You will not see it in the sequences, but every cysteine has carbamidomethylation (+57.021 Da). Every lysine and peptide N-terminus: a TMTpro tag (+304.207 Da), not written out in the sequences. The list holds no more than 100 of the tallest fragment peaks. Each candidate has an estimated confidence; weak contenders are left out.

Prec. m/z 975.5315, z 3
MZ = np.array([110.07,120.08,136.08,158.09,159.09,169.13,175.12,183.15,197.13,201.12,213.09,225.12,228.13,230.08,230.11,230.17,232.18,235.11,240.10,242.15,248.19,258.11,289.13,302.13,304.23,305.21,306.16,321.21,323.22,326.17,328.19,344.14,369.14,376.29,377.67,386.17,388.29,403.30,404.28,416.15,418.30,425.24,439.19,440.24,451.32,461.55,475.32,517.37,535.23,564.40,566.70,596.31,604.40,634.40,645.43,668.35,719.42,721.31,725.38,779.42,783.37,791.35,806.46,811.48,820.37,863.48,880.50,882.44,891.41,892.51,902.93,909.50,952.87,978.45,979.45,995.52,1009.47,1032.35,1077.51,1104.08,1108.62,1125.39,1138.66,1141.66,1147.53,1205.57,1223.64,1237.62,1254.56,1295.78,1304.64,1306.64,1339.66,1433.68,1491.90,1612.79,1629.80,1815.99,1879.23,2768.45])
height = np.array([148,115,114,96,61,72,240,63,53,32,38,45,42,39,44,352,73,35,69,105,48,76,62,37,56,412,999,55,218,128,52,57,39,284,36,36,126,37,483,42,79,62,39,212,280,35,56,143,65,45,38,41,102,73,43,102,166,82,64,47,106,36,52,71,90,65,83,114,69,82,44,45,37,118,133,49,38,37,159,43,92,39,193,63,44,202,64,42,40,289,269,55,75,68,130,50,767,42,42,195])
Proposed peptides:
- VLSDSGKPVEVQVSAVWNDMR	firm
Mods: only the fixed ones
Molecular formula: C116[13C]14H212N30[15N]4O39S
Theoretical neutral mass: 2923.5723 Da
Mass error: +0.1 ppm
Explained intensity: 56%
Bond coverage: 18 of 20
From protein: Alpha-mannosidase 2 (Man2a1, P27046)
Neutral mass: 2923.573 Da
Order not fixed by the main ion series: P8-V9, N18-D19
Assigned peaks: 306.16: y2 | 1629.80: y14 | 404.28: b1 | 305.21: whole tag | 1295.78: b7 | 376.29: a1 | 1304.64: y11 | 175.12: y1 | 1205.57: y10 | 719.42: b4 | 1077.51: y9 | 517.37: b2 | 979.45: y8 13C | 1491.90: b9 | 326.17: internal-PVE | 978.45: y8 | 604.40: b3 | 158.09: y1-17 | 820.37: y6 | 721.31: y5 | 169.13: internal-PV-28 | 891.41: y7 | 1433.68: y12 | 863.48: b6 | 535.23: y4 | 289.13: y2-17 | 425.24: internal-PVEV | 159.09: imm(W) | 197.13: internal-PV | 806.46: b5 | 328.19: internal-VEV | 1612.79: y14-17 | 228.13: internal-VQ | 416.15: internal-WND | 230.08: internal-ND | 201.12: internal-LS

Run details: The sample was prepared from Mus musculus. Recorded for this sample: material: chondrocytes; extract: total protein (unenriched); fraction: 09. The protease here was trypsin. MS/MS acquired on Orbitrap Fusion Lumos.